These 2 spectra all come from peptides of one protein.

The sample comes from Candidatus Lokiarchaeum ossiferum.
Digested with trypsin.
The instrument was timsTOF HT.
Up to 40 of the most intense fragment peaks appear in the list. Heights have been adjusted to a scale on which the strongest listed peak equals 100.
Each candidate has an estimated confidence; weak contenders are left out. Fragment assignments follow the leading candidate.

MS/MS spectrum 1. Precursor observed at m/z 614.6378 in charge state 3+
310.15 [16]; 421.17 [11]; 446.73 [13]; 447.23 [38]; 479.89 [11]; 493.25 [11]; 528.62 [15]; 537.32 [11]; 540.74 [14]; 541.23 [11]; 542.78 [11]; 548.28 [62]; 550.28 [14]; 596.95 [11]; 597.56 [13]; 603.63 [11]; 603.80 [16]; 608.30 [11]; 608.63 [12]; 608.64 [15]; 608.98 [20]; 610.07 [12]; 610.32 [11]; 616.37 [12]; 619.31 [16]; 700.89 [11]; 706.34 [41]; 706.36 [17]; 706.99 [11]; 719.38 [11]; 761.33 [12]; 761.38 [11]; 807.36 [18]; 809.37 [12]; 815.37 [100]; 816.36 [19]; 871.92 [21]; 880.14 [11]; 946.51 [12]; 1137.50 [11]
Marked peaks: y4 (447.23) | y11^2 (540.74) | y5 (548.28) | parent-18^3 (608.63) | y6 (619.31) | y7 (706.34) | y8 (809.37) | y17^2 (815.37) | y18^2 (871.92) | b10 (946.51) | y12 (1137.50)
Peptide matches:
  VLGQLHGGPSSCSATGTNR (99%)

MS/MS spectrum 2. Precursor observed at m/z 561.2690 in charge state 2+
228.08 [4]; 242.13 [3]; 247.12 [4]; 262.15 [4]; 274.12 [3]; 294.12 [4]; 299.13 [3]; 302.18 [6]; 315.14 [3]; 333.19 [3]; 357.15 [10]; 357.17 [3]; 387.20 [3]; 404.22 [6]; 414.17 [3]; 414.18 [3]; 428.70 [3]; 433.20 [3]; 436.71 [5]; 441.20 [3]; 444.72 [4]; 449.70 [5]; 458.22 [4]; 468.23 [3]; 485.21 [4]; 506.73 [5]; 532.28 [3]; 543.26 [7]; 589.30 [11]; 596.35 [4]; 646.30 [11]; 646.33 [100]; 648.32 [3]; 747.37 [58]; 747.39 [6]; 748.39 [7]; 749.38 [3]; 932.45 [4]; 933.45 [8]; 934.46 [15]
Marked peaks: y2 (262.15) | internal SW (274.12) | y3 (333.19) | b3-18 (357.15) | y4-17 (387.20) | y4 (404.22) | y10-18^2 (458.22) | y6 (532.28) | y7 (589.30) | y8 (646.33) | y9 (747.37) | y10 (933.45)
Peptide matches:
  TSWTGGGAAASR (99%)

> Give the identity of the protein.
Protease 1 (P15636, Achromobacter lyticus).

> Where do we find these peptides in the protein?
VLGQLHGGPSSCSATGTNR (410-428), TSWTGGGAAASR (437-448).

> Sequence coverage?
Coverage: 31 of 653 residues, 5%.